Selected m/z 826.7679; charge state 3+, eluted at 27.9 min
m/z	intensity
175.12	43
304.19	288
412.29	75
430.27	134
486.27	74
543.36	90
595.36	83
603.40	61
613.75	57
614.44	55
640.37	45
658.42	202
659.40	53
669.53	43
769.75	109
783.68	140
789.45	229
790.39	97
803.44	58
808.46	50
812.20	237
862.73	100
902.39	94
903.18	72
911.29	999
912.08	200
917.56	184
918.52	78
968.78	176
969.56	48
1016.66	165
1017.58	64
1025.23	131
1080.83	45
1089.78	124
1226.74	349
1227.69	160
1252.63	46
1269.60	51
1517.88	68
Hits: {"ATKELDPTGPNQPIVKGEAIDER": 0.99}
Molecular formula: C106H176N30O38 | Calculated monoisotopic mass: 2477.2762 Da | Share of listed intensity explained: 83% | Cleavages seen: 15 of 22 | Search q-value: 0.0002 | Observed mass: 2477.282 Da
Fragment ions: 175.12 y1 | 304.19 y2 | 603.40 y5 | 789.45 y7 | 917.56 y8 | 1016.66 y9 | 1226.74 y11 | 613.75 y11^2+ | 783.68 y14^2+ | 812.20 y15^2+ | 862.73 y16^2+ | 911.29 y17^2+ | 968.78 y18^2+ | 1025.23 y19^2+ | 1089.78 y20^2+ | 769.75 y21^3+ | 430.27 b4 | 543.36 b5 | 658.42 b6 | 1252.63 b12 | 1080.83 y20-H2O^2+ | 412.29 b4-H2O | 640.37 b6-H2O | 659.40 b6 iso1 | 790.39 y7 iso1 | 918.52 y8 iso1 | 1017.58 y9 iso1 | 1227.69 y11 iso1

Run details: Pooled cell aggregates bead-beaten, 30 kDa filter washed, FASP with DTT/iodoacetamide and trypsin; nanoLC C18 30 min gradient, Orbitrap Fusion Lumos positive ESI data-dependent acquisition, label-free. Sample details: organism: enrichment culture (Acetobacterium wieringae and Comamonas sp.); material: cells; medium: H2/bicarbonate minimal medium; treatment: no isoprene; time: 10 days. Peptides were produced with trypsin as the protease. Instrument used: Orbitrap Fusion Lumos. Fragmentation used: HCD. Fragment m/z values are accurate only to about 0.5.